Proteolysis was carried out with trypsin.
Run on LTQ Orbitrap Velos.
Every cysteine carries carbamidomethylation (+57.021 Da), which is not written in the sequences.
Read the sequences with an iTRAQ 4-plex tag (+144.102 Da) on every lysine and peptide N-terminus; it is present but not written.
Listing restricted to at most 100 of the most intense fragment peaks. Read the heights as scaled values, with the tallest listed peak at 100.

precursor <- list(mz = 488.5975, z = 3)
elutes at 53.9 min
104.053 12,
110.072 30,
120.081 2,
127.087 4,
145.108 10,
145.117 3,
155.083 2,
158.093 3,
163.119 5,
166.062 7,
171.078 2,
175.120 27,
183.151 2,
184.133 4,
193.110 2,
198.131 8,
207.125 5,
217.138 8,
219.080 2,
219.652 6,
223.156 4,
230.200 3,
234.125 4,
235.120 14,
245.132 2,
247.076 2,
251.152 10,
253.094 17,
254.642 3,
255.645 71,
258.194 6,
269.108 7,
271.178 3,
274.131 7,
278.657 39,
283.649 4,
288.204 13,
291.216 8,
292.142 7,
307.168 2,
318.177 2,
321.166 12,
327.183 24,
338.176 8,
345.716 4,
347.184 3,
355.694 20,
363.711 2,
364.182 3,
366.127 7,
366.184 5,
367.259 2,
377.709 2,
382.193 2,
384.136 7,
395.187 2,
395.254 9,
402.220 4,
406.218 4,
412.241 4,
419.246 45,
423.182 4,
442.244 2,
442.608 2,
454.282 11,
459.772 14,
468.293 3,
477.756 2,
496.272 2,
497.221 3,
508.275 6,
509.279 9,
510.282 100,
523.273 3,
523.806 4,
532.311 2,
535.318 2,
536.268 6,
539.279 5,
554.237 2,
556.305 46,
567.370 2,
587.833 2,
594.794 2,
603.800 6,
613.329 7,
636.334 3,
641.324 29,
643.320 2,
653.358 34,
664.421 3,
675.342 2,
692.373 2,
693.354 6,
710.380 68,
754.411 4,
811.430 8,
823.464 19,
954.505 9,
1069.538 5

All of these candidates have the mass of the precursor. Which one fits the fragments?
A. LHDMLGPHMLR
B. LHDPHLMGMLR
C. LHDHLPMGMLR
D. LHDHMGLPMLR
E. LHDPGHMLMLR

A, LHDMLGPHMLR. The b and y ion matches total 27 for A, 13 for B, 13 for C, 13 for D and 14 for E.

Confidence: almost certain, 99%
Fragment matches: 104.05 = M immonium, 110.07 = H immonium, 127.09 = int(GP-CO), 145.11 = cleaved tag, 155.08 = int(GP), 158.09 = y_1-NH3, 175.12 = y_1, 198.13 = b_2++, 207.13 = int(PH-CO), 217.14 = int(ML-CO), 219.08 = int(DM-CO), 230.20 = a_1, 235.12 = int(PH), 245.13 = int(ML), 247.08 = int(DM), 253.09 = int(HD), 255.65 = b_3++, 258.19 = b_1, 269.11 = int(HM), 271.18 = y_2-NH3, 278.66 = y_4++, 288.20 = y_2, 292.14 = int(GPH), 321.17 = b_4++, 327.18 = y_5++, 347.18 = y_6-NH3++, 355.69 = y_6++, 367.26 = a_2, 377.71 = b_5++, 382.19 = int(HML), 384.14 = int(HDM), 395.25 = b_2, 402.22 = y_3-NH3, 406.22 = b_6++, 412.24 = y_7++, 419.25 = y_3, 423.18 = int(GPHM), 477.76 = y_8++, 497.22 = int(HDML), 510.28 = b_3, 523.27 = b_8++, 539.28 = y_4-NH3, 556.31 = y_4, 594.79 = y_10-H2O++, 603.80 = y_10++, 613.33 = a_4, 636.33 = y_5-NH3, 641.32 = b_4, 653.36 = y_5, 693.35 = y_6-NH3, 710.38 = y_6, 754.41 = b_5, 811.43 = b_6, 823.46 = y_7, 954.51 = y_8, 1069.54 = y_9